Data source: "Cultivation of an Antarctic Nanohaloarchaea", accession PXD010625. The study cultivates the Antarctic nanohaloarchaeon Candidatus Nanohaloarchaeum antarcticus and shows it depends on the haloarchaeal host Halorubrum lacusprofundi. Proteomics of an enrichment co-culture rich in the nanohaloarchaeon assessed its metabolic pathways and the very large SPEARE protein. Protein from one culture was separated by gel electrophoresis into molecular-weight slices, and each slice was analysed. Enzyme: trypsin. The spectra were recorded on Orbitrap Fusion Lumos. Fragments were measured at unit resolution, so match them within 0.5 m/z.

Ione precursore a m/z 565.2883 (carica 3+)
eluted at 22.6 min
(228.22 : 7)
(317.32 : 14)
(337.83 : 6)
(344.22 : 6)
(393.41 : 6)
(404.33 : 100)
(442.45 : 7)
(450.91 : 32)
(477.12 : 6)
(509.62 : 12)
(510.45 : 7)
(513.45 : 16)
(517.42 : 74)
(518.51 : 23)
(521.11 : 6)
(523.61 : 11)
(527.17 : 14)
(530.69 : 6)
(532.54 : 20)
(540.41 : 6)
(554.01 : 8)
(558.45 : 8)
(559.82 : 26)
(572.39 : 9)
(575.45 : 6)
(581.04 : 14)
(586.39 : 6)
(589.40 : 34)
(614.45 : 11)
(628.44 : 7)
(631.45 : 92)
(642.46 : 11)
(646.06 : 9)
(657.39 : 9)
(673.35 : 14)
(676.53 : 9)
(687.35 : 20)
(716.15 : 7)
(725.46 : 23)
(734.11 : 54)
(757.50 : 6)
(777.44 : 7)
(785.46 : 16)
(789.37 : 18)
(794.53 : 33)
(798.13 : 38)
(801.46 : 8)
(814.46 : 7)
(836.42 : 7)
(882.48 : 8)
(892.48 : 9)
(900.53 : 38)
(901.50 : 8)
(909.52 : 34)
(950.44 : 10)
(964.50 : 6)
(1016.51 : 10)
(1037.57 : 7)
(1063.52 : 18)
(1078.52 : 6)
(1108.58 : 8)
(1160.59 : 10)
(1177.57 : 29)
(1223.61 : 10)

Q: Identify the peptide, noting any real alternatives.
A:
- VKDKDAQDYNISAAR, firm, 99%

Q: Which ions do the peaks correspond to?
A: 317.32 y3, 404.33 y4, 517.42 y5, 631.45 y6, 794.53 y7, 909.52 y8, 1037.57 y9, 1108.58 y10, 1223.61 y11, 676.53 y12²⁺, 734.11 y13²⁺, 798.13 y14²⁺, 586.39 b5, 657.39 b6, 785.46 b7, 900.53 b8, 450.91 b8²⁺, 1063.52 b9, 1177.57 b10, 589.40 b10²⁺, 646.06 b11²⁺, 614.45 y6-NH3, 777.44 y7-NH3, 892.48 y8-NH3, 882.48 b8-H2O, 1160.59 b10-NH3, 558.45 a5, 532.54 b9²⁺ or y14³⁺, 518.51 y5 iso1, 901.50 b8 iso1